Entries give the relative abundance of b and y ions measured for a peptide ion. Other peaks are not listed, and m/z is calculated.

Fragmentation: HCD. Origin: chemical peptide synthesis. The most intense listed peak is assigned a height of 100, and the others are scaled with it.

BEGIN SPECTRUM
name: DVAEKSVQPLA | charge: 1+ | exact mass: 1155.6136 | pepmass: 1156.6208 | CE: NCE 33
(203.139,19) = y2
(215.103,52) = b2
(286.140,84) = b3
(300.192,31) = y3
(415.182,83) = b4
(428.250,17) = y4
(543.277,35) = b5
(614.351,2) = y6
(630.309,100) = b6
(729.378,46) = b7
(742.446,19) = y7
(857.436,61) = b8
(871.488,5) = y8
(942.525,4) = y9
(954.489,4) = b9
(1041.594,2) = y10
(1067.573,8) = b10
END SPECTRUM

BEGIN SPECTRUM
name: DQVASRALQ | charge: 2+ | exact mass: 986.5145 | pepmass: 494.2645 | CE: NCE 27
(147.076,22) = y1
(244.093,100) = b2
(260.160,5) = y2
(329.169,3) = b6 2+
(343.161,21) = b3
(364.688,7) = b7 2+
(414.198,3) = b4
(421.230,3) = b8 2+
(487.299,3) = y4
(574.331,21) = y5
(645.368,78) = y6
(657.331,3) = b6
(728.369,10) = b7
(744.436,69) = y7
(841.453,20) = b8
END SPECTRUM

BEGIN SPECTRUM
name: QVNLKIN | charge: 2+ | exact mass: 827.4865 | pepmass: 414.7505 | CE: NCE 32
(133.061,100) = y1
(228.134,31) = b2
(246.145,40) = y2
(342.177,11) = b3
(374.240,76) = y3
(487.324,33) = y4
(601.367,31) = y5
END SPECTRUM

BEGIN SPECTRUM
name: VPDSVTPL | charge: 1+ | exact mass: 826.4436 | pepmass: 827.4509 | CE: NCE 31
(197.128,9) = b2
(229.155,70) = y2
(312.155,20) = b3
(330.202,55) = y3
(399.187,100) = b4
(498.256,56) = b5
(599.304,95) = b6
(696.356,5) = b7
(728.383,10) = y7
END SPECTRUM

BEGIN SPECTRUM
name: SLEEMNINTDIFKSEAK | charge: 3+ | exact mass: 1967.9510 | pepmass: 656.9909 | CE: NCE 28
(147.113,25) = y1
(201.123,86) = b2
(218.150,16) = y2
(330.166,22) = b3
(347.193,5) = y3
(434.225,18) = y4
(459.209,5) = b4
(519.777,4) = y9 2+
(562.320,4) = y5
(576.798,32) = y10 2+
(633.340,25) = y11 2+
(690.362,53) = y12 2+
(709.388,22) = y6
(755.882,45) = y13 2+
(820.403,53) = y14 2+
(822.472,12) = y7
(876.411,44) = b15 2+
(884.925,100) = y15 2+
(937.499,16) = y8
(1038.547,17) = y9
(1152.589,34) = y10
END SPECTRUM

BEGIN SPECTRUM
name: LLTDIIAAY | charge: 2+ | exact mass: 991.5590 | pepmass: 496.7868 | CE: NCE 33
(182.081,100) = y1
(227.175,9) = b2
(253.118,27) = y2
(324.155,2) = y3
(443.250,25) = b4
(556.334,22) = b5
(669.418,9) = b6
(740.455,5) = b7
END SPECTRUM

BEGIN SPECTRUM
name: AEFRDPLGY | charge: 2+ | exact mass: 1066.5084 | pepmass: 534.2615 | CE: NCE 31
(182.081,84) = y1
(201.087,19) = b2
(239.103,88) = y2
(310.145,9) = b5 2+
(358.672,8) = b6 2+
(443.725,4) = b8 2+
(449.239,5) = y4
(504.257,8) = b4
(619.283,37) = b5
(716.336,29) = b6
(720.367,10) = y6
(829.420,100) = b7
(867.436,60) = y7
(886.442,68) = b8
(996.479,4) = y8
END SPECTRUM

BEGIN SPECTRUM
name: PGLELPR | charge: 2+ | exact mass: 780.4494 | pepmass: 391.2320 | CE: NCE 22
(155.081,29) = b2
(175.119,2) = y1
(268.166,12) = b3
(272.172,9) = y2
(314.195,2) = y5 2+
(385.256,20) = y3
(397.208,10) = b4
(510.292,3) = b5
(514.298,35) = y4
(627.382,35) = y5
(684.404,100) = y6
END SPECTRUM